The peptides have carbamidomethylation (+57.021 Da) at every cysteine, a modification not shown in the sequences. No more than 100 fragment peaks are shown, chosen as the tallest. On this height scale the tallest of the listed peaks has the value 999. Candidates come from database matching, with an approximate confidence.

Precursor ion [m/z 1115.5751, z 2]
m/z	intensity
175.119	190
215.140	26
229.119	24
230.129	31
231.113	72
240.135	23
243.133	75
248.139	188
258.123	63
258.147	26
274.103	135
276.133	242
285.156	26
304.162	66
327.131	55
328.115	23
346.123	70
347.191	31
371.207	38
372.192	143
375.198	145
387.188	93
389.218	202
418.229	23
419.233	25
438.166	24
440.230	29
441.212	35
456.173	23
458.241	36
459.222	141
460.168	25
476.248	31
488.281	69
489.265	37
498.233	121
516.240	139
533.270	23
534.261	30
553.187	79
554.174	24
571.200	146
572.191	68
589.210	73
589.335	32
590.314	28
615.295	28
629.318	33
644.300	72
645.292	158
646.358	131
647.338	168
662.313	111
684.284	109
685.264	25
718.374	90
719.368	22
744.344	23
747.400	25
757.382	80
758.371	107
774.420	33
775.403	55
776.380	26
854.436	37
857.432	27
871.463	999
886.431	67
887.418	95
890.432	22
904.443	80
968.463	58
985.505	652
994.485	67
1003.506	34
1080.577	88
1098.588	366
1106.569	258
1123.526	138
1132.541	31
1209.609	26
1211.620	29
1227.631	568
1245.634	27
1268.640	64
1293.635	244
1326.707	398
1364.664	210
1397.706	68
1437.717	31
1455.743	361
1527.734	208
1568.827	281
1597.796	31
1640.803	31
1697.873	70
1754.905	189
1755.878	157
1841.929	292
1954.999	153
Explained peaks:
y1 +R: 175.119
y2 +E: 304.162
y3 +A: 375.198
y4 +L: 488.281
y5 +T: 589.335
y6 +G: 646.358
y7 +Q: 774.420
y8 +P: 871.463
y9 +N: 985.505
y10 +L: 1098.588
y11 +E: 1227.631
y12 +V: 1326.707
y13 +E: 1455.743
y14 +L: 1568.827
y15 +E: 1697.873
y16 +G: 1754.905
y17 +S: 1841.929
y18 +L: 1954.999
b2 +QF: 276.133
b3 +L: 389.218
b4 +S: 476.248
b5 +G: 533.270
b6 +E: 662.313
b7 +L: 775.403
b8 +E: 904.443
b9 +V: 1003.506
b10 +E: 1132.541
b11 +L: 1245.634
y6-NH3: 629.318
y8-NH3: 854.436
y10-H2O: 1080.577
y11-H2O: 1209.609
y13-H2O: 1437.717
y13-H2O^2: 719.368
b2-H2O: 258.123
b3-H2O: 371.207
b3-NH3: 372.192
b4-H2O: 458.241
b4-NH3: 459.222
b5-NH3: 516.240
b6-H2O: 644.300
b6-NH3: 645.292
b7-H2O: 757.382
b7-NH3: 758.371
b8-H2O: 886.431
b8-NH3: 887.418
a2: 248.139
a7: 747.400
prec-H2O^2: 1106.569
int. TL: 215.140
int. EV: 229.119
int. LSG-H2O: 240.135
int. EL: 243.133
int. LSG: 258.147
int. SGE: 274.103
int. LSGE: 387.188
Possible sequences:
1) QFLSGELEVELNPQGTLAER | 0.99
Theoretical neutral mass: 2229.1277 Da; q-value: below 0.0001; Source protein: 3-oxoacid CoA-transferase family, subunit A (MXAN_3790, Q1D5V1); Position in protein: 87-106; Organism: Myxococcus xanthus; Neutral mass: 2229.136 Da

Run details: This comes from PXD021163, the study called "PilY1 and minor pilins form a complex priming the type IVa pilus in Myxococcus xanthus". Origin (species): Myxococcus xanthus DK 1622. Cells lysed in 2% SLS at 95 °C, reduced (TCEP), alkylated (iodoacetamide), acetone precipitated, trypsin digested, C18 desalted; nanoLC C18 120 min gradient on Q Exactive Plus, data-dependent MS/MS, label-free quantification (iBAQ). Experimental condition: strain: DK1622 derivative. Enzyme used for proteolysis: trypsin.